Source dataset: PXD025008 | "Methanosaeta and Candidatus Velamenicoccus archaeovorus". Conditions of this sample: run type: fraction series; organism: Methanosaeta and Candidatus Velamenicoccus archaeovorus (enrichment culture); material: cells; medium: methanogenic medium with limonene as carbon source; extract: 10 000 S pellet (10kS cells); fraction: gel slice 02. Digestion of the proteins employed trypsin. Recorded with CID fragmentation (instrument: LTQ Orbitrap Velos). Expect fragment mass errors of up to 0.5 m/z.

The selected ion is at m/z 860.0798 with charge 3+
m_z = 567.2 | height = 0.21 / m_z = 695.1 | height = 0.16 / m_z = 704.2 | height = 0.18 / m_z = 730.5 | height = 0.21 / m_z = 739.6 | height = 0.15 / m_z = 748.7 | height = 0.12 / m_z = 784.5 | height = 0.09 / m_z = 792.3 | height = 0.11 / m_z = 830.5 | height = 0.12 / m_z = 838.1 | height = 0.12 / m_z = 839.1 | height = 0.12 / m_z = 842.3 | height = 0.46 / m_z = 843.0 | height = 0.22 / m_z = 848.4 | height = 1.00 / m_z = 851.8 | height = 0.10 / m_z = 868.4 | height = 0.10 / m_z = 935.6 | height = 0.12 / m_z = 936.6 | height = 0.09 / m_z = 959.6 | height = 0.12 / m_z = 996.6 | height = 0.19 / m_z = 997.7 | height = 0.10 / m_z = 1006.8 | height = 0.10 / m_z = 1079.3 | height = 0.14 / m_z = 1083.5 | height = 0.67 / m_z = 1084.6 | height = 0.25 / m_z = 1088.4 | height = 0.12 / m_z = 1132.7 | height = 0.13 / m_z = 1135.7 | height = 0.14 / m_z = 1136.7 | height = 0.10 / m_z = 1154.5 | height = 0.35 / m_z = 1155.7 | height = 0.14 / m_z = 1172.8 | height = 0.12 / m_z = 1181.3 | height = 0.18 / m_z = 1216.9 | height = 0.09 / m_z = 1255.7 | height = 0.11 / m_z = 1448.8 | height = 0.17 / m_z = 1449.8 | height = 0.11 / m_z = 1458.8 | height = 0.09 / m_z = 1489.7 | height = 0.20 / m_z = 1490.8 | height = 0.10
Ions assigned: {"y4": 567.2, "b14-H2O^2": 704.2, "b15-H2O^2": 739.6, "b15^2": 748.7, "b16^2": 792.3, "y7": 868.4, "b9": 935.6, "b9+i": 936.6, "y8": 996.6, "y8+i": 997.7, "b20^2": 1006.8, "b21-H2O^2": 1079.3, "y9": 1083.5, "y9+i": 1084.6, "b21^2": 1088.4, "b11": 1135.7, "b11+i": 1136.7, "y10": 1154.5, "y10+i": 1155.7, "b22^2": 1181.3, "b23^2": 1216.9, "y11": 1255.7}
Leading candidate: LKETGGVSYTVSTTASQDDAYWAK, probability 0.90
Modified residues: none
Error: -2.3 ppm
Share of listed intensity explained: 51%
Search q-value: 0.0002
Precursor neutral mass: 2577.218 Da